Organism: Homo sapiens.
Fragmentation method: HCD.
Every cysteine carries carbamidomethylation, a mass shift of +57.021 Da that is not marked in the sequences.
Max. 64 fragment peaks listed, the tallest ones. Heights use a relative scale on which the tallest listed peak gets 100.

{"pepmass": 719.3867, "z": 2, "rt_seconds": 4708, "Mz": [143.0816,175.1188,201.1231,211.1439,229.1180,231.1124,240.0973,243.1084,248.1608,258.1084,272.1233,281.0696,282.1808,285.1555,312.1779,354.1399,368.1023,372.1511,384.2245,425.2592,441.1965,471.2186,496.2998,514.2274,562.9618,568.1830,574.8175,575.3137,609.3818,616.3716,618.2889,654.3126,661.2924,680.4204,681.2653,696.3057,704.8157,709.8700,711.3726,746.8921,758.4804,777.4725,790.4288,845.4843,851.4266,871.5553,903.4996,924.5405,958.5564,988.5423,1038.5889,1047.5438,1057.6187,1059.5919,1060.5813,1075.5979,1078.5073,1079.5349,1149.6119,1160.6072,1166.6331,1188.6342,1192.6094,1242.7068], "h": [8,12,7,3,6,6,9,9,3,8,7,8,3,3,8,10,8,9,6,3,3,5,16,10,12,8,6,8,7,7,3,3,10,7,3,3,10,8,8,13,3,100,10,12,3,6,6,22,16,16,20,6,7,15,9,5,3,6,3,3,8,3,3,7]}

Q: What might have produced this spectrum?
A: [Carbamyl]-VEQNFPAIAIHR
Assignment confidence: firm, 99%

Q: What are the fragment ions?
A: 777.4725 = y7; 924.5405 = y8; 1038.5889 = y9; 496.2998 = y4; 175.1188 = y1; 514.2274 = b4; 661.2924 = b5; 354.1399 = int EQN-H2O; 372.1511 = int EQN; 243.1084 = int QN; 240.0973 = int EQ-H2O; 143.0816 = b1; 258.1084 = int EQ; 312.1779 = y2; 1166.6331 = y10; 575.3137 = y10-NH3^2; 272.1233 = b2; 680.4204 = y6; 609.3818 = y5; 282.1808 = int PAI; 1149.6119 = y10-NH3; 425.2592 = y3

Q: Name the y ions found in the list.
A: y1, y2, y3, y4, y5, y6, y7, y8, y9 and y10.

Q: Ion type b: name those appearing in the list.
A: b1, b2, b4 and b5.

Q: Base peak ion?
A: The identity of the m/z 777.4725 peak is y7: the last 7 residues (PAIAIHR), charge 1+.

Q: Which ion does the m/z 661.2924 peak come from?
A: That peak, m/z 661.2924, is b5: the first 5 residues (VEQNF), charge 1+.